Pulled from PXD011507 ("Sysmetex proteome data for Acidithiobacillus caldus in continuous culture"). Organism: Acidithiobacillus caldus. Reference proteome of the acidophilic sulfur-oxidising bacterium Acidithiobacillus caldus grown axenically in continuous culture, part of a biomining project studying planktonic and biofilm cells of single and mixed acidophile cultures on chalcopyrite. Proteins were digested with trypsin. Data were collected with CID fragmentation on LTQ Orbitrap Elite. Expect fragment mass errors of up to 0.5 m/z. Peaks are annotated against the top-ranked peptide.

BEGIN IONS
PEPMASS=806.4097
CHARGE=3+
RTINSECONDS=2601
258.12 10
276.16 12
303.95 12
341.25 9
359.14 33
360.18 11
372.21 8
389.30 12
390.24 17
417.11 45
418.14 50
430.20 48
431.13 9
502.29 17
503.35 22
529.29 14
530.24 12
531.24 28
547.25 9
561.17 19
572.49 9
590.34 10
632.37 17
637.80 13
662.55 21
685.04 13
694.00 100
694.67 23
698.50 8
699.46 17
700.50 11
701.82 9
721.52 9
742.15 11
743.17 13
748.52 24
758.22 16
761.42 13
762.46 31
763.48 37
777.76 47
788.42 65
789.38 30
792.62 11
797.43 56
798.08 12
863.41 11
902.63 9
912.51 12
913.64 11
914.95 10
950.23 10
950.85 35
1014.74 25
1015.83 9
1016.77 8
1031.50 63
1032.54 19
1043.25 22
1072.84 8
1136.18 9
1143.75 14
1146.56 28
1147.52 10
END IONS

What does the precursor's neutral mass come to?
A neutral mass of 2416.207 Da follows from (m/z − 1.00728) × 3.

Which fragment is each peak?
y2-H2O+ at 258.12, y2+ at 276.16, b5-H2O+ or y3-H2O+ at 372.21, y3+ or b5+ at 390.24, b13++ at 572.49, y5+ at 590.34, y12++ at 637.80, b15-H2O++ at 685.04, b15++ at 694.00, y14++ at 701.82, y6+ at 721.52, b17++ or y24+++ at 777.76, y8+ at 863.41, b10+ at 902.63, y18++ or b20++ at 914.95, b21++ at 950.23, y19++ at 950.85, y20++ or b22++ at 1014.74, y10+ at 1031.50, y10+ isotope at 1032.54, y21++ at 1043.25, b24++ at 1136.18, b13+ at 1143.75, y11+ at 1146.56, y11+ isotope at 1147.52

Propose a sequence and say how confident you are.
SSSAGKAEAILGAKDPAAAMAENEK 99%

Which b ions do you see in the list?
b10, b13, b15, b21 and b24.

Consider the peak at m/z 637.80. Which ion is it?
At m/z 637.80: y12++, corresponding to the last 12 residues (KDPAAAMAENEK), charge 2+.

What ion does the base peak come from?
m/z 694.00 corresponds to b15++, i.e. the first 15 residues (SSSAGKAEAILGAKD), charge 2+.

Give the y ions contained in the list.
y2, y5, y6, y8, y10, y11, y12, y14, y19 and y21.